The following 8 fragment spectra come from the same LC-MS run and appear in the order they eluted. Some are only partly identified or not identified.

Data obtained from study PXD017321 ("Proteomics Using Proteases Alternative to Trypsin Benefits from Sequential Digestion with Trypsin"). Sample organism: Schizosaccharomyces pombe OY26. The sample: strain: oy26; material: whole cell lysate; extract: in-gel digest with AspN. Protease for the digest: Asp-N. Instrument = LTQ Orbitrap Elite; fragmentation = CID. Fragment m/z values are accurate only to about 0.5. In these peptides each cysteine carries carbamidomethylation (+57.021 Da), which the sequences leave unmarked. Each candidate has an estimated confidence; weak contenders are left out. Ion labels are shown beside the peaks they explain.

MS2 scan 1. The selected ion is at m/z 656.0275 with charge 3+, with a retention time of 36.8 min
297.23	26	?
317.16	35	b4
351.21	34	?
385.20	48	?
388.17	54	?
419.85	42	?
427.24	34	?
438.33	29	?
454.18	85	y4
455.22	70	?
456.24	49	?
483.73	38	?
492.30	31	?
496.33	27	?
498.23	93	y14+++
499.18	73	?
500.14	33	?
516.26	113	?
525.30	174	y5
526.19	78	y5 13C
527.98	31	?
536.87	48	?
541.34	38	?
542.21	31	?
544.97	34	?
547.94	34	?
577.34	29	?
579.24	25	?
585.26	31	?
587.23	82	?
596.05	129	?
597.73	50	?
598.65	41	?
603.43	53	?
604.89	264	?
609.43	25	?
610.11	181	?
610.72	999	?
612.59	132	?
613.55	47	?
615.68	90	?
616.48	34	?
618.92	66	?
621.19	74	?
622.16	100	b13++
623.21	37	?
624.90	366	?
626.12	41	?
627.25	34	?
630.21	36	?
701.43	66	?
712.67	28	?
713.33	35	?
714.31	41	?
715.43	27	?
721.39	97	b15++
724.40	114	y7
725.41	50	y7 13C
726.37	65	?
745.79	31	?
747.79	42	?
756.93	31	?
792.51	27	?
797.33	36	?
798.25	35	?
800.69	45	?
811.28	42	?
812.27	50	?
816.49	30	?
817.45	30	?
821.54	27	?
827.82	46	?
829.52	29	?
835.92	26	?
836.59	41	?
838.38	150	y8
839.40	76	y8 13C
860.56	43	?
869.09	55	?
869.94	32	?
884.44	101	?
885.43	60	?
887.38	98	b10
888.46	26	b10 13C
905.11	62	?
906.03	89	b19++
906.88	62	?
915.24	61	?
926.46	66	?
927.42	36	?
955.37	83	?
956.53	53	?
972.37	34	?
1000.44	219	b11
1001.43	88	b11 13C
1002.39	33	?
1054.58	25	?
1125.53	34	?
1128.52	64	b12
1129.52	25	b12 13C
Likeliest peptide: SAASSARGQAIKNAKAAARH, 99%
Mass error: -0.5 ppm | Order taken from the database: S1-S4, S5-A6, R7-A10, A14-K15, A17-R19

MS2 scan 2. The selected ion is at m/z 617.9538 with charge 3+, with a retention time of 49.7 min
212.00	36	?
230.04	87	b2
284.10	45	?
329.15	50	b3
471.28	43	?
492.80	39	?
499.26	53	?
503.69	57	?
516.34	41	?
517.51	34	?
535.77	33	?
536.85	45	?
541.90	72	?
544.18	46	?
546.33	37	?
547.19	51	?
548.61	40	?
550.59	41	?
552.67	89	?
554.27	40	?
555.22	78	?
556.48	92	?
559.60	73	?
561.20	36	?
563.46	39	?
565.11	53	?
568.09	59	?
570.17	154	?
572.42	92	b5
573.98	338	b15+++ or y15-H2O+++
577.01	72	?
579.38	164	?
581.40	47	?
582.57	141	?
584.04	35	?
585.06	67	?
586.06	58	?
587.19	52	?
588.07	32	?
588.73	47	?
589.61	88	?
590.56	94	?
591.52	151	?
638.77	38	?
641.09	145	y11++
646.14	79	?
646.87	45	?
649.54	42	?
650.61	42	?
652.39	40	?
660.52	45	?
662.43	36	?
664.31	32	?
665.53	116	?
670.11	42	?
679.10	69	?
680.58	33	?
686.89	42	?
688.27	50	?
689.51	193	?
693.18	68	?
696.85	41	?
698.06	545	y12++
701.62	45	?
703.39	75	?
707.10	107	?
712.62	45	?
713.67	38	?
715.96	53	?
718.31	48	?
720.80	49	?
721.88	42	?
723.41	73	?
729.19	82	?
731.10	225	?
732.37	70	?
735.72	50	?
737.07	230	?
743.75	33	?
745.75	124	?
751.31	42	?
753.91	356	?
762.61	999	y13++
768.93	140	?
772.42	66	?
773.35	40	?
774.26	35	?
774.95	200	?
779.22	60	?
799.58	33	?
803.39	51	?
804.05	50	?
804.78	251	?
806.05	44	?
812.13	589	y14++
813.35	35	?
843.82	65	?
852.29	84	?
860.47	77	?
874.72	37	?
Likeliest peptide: DNVENGNEAKRSLEYN, 99%
Mass error: +0.0 ppm | Order taken from the database: D1-N2, G6-N16

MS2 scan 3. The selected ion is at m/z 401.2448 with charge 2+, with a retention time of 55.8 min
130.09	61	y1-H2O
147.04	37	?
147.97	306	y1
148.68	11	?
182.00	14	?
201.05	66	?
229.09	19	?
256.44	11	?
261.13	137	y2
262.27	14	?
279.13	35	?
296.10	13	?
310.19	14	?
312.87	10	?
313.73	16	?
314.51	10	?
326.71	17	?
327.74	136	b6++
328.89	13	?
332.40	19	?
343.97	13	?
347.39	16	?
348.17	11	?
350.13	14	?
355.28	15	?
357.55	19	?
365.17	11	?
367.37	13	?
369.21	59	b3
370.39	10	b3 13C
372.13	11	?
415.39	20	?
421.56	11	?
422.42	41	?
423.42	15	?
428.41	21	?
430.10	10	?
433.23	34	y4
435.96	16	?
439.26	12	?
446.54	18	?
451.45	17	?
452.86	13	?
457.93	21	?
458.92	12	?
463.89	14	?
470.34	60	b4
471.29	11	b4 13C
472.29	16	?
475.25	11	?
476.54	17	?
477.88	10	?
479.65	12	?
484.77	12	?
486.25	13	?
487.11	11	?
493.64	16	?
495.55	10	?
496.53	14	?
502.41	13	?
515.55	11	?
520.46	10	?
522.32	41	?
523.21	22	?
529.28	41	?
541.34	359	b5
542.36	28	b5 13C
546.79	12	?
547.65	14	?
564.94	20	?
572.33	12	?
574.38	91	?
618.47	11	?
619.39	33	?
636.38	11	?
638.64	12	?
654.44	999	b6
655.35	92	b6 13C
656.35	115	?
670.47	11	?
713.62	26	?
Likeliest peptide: RVLTALE, 90%; SIRIALE, 5%
More than one peptide fits the precursor and some of the fragments.
Mass error: -0.7 ppm | Order taken from the database: R1-L3

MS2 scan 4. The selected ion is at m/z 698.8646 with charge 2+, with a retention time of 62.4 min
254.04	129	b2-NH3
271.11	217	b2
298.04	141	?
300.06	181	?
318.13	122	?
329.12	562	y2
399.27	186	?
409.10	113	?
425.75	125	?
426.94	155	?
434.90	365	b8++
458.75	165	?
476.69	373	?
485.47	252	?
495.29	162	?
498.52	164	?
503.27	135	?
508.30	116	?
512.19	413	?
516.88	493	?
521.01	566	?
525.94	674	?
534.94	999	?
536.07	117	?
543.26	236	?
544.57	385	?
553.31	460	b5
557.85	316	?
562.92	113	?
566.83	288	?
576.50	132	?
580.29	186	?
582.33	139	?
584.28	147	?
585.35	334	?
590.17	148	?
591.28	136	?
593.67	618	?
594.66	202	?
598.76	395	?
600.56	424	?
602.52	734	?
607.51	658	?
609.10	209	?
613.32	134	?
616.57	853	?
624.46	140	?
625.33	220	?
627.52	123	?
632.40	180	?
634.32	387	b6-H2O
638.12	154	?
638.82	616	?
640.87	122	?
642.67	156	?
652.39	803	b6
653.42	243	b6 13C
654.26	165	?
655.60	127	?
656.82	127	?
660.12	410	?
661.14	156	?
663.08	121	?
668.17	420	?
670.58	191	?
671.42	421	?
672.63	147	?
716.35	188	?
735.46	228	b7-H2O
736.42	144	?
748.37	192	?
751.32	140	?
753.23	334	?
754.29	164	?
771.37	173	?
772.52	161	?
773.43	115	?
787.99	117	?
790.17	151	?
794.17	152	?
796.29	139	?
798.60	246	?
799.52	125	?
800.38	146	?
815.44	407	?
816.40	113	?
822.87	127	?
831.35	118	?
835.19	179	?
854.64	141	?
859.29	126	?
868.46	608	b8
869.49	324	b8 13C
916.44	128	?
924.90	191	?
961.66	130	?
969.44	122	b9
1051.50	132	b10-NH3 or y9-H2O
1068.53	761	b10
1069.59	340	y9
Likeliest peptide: NRGPKVTDTVYF, 99%
Mass error: -0.0 ppm | Order taken from the database: N1-R2, P4-K5, T7-D8, Y11-F12

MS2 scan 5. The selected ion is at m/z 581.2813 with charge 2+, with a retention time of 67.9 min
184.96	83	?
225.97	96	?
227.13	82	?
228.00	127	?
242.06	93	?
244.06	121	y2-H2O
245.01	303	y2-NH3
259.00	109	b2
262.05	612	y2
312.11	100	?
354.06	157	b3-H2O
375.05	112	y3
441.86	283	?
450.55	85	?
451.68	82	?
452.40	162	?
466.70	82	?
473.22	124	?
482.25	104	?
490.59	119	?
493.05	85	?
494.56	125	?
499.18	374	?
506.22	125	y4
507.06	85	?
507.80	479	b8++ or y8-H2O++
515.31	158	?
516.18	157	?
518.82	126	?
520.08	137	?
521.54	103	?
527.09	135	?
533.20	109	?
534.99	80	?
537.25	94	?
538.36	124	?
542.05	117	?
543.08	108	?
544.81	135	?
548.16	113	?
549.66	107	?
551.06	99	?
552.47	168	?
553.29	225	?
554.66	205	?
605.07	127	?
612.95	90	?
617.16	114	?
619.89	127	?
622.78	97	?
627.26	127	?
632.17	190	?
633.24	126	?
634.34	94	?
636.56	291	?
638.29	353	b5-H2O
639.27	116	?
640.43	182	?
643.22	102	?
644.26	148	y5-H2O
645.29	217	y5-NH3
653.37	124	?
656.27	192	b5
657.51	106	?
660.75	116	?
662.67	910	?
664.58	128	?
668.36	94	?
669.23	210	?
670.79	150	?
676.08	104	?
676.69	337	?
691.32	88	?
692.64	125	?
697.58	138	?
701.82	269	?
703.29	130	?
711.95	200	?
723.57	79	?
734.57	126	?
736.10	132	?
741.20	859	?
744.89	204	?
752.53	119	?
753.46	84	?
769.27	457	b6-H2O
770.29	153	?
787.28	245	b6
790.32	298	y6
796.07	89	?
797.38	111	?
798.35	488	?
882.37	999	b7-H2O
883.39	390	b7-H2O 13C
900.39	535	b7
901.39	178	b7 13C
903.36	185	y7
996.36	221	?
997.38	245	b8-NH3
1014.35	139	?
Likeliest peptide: EELQRMLNE, 99%
Mass error: -1.3 ppm | Order taken from the database: Q4-R5, N8-E9

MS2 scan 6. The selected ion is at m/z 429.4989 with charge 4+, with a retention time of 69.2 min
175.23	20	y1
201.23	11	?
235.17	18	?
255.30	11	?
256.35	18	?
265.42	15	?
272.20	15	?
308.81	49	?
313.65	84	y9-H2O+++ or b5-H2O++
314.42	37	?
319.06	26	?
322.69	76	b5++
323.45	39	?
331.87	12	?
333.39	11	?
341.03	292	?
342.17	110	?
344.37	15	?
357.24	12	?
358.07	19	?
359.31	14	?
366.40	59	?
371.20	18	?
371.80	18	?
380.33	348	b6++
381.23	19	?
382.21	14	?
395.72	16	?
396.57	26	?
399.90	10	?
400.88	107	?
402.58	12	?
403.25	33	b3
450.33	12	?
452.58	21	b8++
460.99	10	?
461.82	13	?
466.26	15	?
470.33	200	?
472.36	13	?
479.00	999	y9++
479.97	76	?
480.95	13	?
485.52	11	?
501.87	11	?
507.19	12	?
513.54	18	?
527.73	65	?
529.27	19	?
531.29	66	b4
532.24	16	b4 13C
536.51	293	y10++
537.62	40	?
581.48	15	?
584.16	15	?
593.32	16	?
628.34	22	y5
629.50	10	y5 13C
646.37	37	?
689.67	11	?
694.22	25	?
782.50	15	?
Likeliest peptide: DRMKIN(+0.98)GSLARIAIR, 98%
Mass error: -0.4 ppm | Order taken from the database: D1-M3, G7-S8, L9-A10, R11-I14

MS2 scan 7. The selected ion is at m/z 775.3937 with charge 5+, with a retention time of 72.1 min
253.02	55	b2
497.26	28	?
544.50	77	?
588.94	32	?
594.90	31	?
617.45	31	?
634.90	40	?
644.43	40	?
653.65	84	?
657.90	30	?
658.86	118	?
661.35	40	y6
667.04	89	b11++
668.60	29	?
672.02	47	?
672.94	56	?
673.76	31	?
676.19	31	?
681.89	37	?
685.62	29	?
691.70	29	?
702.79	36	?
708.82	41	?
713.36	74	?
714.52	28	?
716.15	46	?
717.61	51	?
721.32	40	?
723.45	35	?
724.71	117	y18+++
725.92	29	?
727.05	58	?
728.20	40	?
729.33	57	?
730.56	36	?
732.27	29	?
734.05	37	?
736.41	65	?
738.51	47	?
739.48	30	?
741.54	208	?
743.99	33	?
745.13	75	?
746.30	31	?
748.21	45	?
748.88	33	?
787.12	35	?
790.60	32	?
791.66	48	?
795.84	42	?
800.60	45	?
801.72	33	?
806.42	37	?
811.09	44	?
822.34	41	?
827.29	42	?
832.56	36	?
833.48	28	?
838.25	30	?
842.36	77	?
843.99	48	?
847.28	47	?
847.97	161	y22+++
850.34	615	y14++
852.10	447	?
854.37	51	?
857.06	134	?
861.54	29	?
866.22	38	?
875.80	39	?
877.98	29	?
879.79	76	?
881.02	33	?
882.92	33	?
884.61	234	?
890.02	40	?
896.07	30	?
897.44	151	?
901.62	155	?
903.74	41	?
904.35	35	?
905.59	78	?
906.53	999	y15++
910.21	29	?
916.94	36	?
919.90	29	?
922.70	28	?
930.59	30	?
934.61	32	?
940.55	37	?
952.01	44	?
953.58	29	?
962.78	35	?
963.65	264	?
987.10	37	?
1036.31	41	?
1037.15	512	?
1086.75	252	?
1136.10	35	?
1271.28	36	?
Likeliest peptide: DHSEPERYGCTPSGKVFLLPKEQENRRSILETV selected as M+1, 30%; DHSEPERYGCTPSGKVFLLPKEQ(+0.98)ENRRSILETV, 20%; DHSEPERYGCTPSGKVFLLPKEQEN(+0.98)RRSILETV, 20%

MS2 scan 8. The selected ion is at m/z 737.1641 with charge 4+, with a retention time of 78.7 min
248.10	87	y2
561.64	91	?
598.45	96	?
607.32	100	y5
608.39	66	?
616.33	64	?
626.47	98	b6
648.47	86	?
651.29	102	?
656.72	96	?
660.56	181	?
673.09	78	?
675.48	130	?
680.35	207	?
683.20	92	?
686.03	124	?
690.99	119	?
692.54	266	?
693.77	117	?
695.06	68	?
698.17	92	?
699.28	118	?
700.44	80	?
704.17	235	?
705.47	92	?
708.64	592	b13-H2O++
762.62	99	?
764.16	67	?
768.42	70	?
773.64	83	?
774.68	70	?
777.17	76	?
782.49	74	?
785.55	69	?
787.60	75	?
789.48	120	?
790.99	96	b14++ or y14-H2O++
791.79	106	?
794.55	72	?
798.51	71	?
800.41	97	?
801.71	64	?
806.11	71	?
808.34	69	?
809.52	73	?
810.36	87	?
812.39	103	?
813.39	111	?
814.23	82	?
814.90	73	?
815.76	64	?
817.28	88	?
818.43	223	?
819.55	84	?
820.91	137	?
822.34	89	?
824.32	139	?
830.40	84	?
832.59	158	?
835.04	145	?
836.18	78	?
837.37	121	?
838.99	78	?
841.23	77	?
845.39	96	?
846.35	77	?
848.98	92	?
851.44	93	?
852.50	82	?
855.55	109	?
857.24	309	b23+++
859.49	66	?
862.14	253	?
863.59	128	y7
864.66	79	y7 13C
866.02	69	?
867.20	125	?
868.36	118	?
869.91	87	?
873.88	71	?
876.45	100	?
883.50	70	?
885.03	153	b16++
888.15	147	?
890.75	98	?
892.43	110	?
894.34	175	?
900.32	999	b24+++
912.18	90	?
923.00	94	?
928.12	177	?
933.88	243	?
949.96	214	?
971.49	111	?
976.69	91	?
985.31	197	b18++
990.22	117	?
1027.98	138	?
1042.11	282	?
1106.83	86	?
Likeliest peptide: DRALGLPIERPKSFSTEALKKMVETK selected as M+1, 99%
Order taken from the database: D1-L6, P7-T16, E17-A18, M22-V23, T25-K26